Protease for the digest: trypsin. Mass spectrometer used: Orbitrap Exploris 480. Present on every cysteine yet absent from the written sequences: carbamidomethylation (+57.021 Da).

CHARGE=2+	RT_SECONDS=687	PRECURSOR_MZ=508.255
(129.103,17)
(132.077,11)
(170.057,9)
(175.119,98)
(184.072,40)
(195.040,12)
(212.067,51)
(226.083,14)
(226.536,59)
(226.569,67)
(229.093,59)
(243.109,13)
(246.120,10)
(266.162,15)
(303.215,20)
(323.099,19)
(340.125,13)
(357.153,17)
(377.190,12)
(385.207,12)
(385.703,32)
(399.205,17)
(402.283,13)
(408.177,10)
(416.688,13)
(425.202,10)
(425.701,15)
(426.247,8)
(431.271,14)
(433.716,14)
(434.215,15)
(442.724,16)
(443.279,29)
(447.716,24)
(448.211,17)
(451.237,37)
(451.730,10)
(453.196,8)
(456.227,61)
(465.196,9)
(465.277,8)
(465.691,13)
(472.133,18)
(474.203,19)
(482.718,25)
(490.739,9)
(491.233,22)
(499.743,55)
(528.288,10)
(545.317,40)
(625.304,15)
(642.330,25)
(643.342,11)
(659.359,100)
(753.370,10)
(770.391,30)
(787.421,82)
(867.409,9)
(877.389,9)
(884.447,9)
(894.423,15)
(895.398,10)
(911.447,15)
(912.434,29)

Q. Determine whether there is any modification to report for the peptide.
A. No modification to report.

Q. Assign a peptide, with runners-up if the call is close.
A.
1) NNQNNQKR | firm

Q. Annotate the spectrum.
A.
y5: 659.359
y1: 175.119
y6: 787.421
b2: 229.093
parent-NH3²⁺: 499.743
b2-NH3: 212.067
y4: 545.317
y7²⁺: 451.237
y6-NH3²⁺: 385.703
y6-NH3: 770.391
y5-NH3: 642.330
y2: 303.215
b3: 357.153
y7-NH3²⁺: 442.724
y3: 431.271
int NQ: 243.109
b3-NH3: 340.125
y4-NH3: 528.288
y7-NH3: 884.447

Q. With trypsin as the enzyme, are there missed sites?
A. Uncut after K7; total 1.

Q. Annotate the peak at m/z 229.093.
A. The peak at m/z 229.093 comes from b2, that is, the first 2 residues (NN), charge 1+.

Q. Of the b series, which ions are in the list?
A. b2 and b3.

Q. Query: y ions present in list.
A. y1, y2, y3, y4, y5, y6 and y7.